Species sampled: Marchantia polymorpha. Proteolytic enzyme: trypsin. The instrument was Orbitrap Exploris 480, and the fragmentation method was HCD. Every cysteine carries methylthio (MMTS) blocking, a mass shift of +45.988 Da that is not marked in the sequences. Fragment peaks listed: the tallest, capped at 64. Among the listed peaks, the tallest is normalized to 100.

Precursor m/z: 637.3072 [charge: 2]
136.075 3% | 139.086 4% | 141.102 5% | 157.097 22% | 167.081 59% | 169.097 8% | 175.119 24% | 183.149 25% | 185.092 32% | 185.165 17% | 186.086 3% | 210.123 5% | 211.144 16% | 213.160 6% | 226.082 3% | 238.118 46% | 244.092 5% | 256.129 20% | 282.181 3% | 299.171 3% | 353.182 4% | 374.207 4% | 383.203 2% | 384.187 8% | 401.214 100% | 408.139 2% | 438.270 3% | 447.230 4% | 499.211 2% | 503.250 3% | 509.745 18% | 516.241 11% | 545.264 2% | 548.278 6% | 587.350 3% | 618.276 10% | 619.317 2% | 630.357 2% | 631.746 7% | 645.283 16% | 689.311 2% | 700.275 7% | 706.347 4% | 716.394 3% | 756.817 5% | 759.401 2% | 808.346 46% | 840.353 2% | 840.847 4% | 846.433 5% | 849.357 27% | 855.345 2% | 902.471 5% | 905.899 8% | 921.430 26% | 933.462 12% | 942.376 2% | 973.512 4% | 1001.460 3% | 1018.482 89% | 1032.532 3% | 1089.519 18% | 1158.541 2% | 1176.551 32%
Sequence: PSAPLYEDPER
Probability: 99%
Mass error: +1.0 ppm
Share of listed intensity explained: 80%
Cleavages seen: 9 of 10
Protein: LysM domain-containing protein (AXG93_4448s1050, A0A176VD03)
Position in protein: 341-351
Ions assigned:
- y1 +R, 175.119
- y3 +PE, 401.214
- y4 +D, 516.241
- y5 +E, 645.283
- y6 +Y, 808.346
- y7 +L, 921.430
- y8 +P, 1018.482
- y8²⁺, 509.745
- y9 +A, 1089.519
- y9²⁺, 545.264
- y10 +S, 1176.551
- b2 +PS, 185.092
- b3 +A, 256.129
- b4 +P, 353.182
- y3-H2O, 383.203
- y3-NH3, 384.187
- y4-NH3, 499.211
- y8-NH3, 1001.460
- y10-H2O, 1158.541
- b2-H2O, 167.081
- b3-H2O, 238.118
- a2, 157.097
- int(AP-CO), 141.102
- int(AP), 169.097
- int(PL-CO), 183.149
- int(PL), 211.144
- int(APL), 282.181
- int(PLY), 374.207
- int(YED), 408.139
- int(PLYE), 503.250
- int(PLYED), 618.276
- immonium Y, 136.075